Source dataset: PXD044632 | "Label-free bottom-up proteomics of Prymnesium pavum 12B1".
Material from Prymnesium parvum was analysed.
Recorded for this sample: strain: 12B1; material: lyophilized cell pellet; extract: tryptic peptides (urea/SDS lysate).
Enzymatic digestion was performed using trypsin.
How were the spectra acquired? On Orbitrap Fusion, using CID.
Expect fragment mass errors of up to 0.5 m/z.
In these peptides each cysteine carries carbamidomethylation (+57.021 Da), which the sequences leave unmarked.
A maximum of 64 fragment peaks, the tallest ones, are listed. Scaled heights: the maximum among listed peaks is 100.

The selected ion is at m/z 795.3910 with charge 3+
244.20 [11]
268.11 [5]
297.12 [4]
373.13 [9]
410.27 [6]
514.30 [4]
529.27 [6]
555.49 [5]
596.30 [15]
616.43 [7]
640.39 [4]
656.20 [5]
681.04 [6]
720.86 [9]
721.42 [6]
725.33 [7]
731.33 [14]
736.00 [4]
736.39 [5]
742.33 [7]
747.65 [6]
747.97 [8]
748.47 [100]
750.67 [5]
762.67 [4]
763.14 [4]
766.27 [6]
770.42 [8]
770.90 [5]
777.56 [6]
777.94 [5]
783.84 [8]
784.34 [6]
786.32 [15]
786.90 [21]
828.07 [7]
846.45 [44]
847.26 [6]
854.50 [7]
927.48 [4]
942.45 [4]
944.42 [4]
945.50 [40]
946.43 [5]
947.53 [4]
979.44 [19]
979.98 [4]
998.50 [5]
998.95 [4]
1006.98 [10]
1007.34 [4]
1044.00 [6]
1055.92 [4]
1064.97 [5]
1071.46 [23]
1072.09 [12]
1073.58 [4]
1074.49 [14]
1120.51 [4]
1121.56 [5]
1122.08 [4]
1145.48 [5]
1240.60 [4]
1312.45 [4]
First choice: VAALQVMGDGMYPARSYPKSDK (prob. 0.60)
Measured neutral mass: 2383.151 Da
Fragment matches: 750.67 -> y13++ | 1072.09 -> y19++ | 770.42 -> b8 | 942.45 -> b10 | 1073.58 -> b11 | 244.20 -> y2-H2O | 945.50 -> b18-H2O++